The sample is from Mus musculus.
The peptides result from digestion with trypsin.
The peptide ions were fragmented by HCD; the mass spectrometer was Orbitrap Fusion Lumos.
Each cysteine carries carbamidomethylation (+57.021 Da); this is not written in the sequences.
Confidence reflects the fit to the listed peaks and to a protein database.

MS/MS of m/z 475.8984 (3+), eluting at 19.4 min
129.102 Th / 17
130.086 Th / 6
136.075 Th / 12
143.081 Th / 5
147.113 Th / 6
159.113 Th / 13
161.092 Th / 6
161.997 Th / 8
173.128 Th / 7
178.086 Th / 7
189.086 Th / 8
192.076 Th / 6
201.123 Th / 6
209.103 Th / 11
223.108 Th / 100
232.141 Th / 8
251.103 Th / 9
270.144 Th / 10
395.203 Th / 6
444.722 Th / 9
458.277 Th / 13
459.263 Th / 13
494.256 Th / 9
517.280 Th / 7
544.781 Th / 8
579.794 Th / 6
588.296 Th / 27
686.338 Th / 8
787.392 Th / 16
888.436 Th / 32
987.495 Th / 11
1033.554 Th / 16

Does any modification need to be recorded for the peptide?
Yes, a diglycine remnant of ubiquitin on K8.

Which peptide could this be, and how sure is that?
SYSTVTTK(+114.04)CHK
Reliability: firm, 99%

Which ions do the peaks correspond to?
y(1)-H2O	129.10
y(1)-NH3	130.09
Y immonium	136.08
y(1)	147.11
ST-CO internal	161.09
TV-CO internal	173.13
ST internal	189.09
TV internal	201.12
a(2)	223.11
b(2)	251.10
y(6) 2+	444.72
y(7) 2+	494.26
y(8) 2+	544.78
y(9) 2+	588.30
y(4)	686.34
y(5)	787.39
y(6)	888.44
y(7)	987.50